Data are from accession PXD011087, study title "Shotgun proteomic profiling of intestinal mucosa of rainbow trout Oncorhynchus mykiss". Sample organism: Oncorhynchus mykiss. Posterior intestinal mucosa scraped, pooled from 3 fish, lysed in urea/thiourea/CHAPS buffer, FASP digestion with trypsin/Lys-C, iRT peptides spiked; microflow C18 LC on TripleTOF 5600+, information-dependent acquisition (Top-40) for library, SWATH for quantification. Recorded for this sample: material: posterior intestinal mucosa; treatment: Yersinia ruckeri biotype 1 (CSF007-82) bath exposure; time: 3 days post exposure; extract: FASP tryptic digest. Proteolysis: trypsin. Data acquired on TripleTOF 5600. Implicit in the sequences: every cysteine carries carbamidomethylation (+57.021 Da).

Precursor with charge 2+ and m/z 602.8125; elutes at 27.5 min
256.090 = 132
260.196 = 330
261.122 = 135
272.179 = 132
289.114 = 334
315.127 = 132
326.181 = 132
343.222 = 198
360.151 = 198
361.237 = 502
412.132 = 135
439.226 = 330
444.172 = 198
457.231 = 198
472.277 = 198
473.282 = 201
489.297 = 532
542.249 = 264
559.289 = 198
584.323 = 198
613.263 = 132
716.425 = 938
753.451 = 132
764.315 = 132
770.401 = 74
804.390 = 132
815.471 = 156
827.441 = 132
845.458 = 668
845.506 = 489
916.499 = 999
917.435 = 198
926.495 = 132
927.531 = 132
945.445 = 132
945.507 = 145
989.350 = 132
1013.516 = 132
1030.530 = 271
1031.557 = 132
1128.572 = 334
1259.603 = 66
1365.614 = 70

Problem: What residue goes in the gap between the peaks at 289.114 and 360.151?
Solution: It works out to 71.037, which fits alanine (A) (residue mass 71.037).

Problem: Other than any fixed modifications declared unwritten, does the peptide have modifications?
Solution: No modification to report.

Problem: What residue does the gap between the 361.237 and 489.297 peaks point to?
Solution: The separation is 128.060, consistent with glutamine (Q) at residue mass 128.059.

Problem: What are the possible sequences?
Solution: SSNAENIQTIK (99%)

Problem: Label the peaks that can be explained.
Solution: y8 916.499 | y6 716.425 | y7 845.458 | y4 489.297 | y3 361.237 | b3 289.114 | y2 260.196 | y9 1030.530 | y4-NH3 472.277 | y10 2+ 559.289 | b4 360.151 | a3 261.122 | internal NAE 315.127 | y7-H2O 827.441 | b9 945.445 | y9-NH3 1013.516

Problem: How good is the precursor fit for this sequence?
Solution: Compared with the calculated m/z (602.8120), the error amounts to +0.8 ppm.